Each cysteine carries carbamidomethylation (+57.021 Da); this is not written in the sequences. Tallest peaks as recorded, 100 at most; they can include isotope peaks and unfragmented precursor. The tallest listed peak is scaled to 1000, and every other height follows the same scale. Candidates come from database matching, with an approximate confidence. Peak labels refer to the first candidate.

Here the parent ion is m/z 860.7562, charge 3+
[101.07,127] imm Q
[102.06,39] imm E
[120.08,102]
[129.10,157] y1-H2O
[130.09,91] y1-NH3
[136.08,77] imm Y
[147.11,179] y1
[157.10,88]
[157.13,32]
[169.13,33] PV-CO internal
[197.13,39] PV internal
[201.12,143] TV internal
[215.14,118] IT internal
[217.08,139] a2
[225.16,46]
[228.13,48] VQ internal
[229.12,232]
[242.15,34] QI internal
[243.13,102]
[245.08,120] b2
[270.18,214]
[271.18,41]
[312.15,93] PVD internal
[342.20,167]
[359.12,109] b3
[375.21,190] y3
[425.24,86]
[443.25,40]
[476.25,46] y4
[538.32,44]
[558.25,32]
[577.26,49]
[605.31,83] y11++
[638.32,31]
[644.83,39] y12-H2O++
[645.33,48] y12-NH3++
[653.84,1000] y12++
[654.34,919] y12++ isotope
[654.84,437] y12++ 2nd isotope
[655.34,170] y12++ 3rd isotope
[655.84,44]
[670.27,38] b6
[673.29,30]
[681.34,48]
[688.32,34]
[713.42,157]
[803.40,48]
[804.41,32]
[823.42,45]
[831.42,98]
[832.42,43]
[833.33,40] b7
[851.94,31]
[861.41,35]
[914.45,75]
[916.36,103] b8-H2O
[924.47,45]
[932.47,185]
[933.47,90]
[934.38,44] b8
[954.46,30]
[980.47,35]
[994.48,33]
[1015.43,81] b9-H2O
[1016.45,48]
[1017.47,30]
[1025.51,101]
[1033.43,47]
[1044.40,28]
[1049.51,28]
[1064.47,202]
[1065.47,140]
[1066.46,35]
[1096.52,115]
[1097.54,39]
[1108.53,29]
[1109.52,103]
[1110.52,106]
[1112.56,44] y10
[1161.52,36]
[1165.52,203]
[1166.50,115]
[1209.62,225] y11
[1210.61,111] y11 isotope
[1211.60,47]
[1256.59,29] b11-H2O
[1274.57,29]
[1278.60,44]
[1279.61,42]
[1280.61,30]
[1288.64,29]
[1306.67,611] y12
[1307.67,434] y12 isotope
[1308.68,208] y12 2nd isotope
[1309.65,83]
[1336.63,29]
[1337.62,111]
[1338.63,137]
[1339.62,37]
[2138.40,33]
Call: N(deam)ENPVDYTVQIPPSTTYAITPMK
Posterior probability: 0.98
Other possibilities: none in contention
Molecular formula: C115H178N26O39S; Error: +0.1 ppm; From protein: Interleukin enhancer-binding factor 3 (ILF3, Q12906); Species: Homo sapiens; Precursor neutral mass: 2579.247 Da; Residues whose order the peaks leave open: N1-E2, P4-D6, V9-I11, S14-I19, P21-M22

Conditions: The origin of the sample is Homo sapiens. The sample: method: Q Exactive, LC-MS/MS. Enzyme: trypsin. The method of fragmentation was HCD.